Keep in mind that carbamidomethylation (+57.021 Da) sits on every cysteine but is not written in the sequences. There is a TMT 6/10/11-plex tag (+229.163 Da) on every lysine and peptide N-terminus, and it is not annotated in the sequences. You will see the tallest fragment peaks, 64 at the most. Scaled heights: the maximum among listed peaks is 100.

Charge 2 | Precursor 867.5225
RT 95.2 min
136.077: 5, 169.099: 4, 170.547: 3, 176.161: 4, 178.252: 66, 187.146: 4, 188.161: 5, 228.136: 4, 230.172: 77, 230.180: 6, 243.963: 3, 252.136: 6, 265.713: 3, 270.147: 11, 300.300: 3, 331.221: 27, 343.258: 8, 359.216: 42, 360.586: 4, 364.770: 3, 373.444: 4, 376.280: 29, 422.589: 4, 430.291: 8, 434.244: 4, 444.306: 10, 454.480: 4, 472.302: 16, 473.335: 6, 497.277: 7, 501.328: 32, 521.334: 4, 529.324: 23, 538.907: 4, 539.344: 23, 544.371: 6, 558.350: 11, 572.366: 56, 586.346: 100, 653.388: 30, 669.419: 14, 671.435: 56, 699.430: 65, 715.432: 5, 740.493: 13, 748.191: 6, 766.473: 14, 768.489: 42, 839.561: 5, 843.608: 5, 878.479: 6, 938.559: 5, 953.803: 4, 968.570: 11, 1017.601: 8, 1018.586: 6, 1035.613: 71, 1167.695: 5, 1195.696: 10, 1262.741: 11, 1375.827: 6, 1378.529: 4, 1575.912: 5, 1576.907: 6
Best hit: ELGGIPATLNYK (0.99)
Modifications: only the fixed ones
Monoisotopic mass: 1733.0129 Da
Intensity explained: 69%
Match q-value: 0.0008
Neutral mass: 1733.030 Da
Peak identities:
mz,ion
376.280,y1
539.344,y2
653.388,y3
766.473,y4
938.559,y6
1035.613,y7
1262.741,y10
1375.827,y11
359.216,b1
472.302,b2
529.324,b3
586.346,b4
699.430,b5
968.570,b8
1195.696,b10
521.334,y2-H2O
1017.601,y7-H2O
1018.586,y7-NH3
331.221,a1
444.306,a2
501.328,a3
558.350,a4
671.435,a5
169.099,internal-PA
228.136,internal-LN
252.136,internal-PAT-H2O
270.147,internal-PAT
497.277,internal-PATLN
136.077,immonium Y
230.172,cleaved tag

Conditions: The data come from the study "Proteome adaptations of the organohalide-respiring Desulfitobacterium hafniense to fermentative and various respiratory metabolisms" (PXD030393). The sample analysed here came from Desulfitobacterium hafniense DCB-2. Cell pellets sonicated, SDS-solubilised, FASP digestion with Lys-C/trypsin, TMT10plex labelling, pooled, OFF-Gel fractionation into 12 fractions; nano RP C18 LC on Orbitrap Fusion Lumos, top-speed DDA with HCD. Experimental condition: strain: DCB-2; material: cells; extract: OFF-Gel peptide fraction; fraction: 06. Enzymatic digestion was performed using trypsin. The peptide ions were fragmented by HCD; the mass spectrometer was Orbitrap Fusion Lumos.